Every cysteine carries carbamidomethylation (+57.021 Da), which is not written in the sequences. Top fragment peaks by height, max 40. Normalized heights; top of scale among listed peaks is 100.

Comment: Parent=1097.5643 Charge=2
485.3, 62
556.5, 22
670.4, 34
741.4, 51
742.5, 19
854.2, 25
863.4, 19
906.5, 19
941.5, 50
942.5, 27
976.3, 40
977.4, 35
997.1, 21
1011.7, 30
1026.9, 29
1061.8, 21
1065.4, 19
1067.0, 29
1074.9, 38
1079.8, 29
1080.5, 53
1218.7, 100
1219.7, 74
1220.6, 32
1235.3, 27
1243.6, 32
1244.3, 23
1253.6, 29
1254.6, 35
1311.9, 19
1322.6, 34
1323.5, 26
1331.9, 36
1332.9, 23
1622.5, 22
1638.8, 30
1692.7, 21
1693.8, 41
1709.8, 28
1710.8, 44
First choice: AIGFIDDMINYSLANAPLQK (0.99)
Modified residues: none
Elemental formula: C99H156N24O30S
Mass error: +0.0 ppm
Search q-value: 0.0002
Protein's organism: Ceratopteris richardii
Observed mass: 2193.114 Da
Labelled peaks: [(485.3, "y4"), (556.5, "y5"), (670.4, "y6"), (741.4, "y7"), (742.5, "y7 isotope"), (863.4, "b8"), (941.5, "y9"), (942.5, "y9 isotope"), (1218.7, "y11"), (1219.7, "y11 isotope"), (1253.6, "b11"), (1322.6, "b12-H2O"), (1323.5, "b12-H2O isotope"), (1331.9, "y12"), (1332.9, "y12 isotope"), (1638.8, "b15"), (1692.7, "y15 or b16-NH3"), (1709.8, "b16")]

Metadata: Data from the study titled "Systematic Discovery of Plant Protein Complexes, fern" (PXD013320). Sample species: Ceratopteris richardii. Conditions of this sample: run type: fraction series; material: frond extract; extract: native extract, size exclusion chromatography. The protein sample was treated with trypsin for digestion. The measurements were made on Orbitrap Fusion. Fragment masses are of low resolution, good to about 0.5 m/z.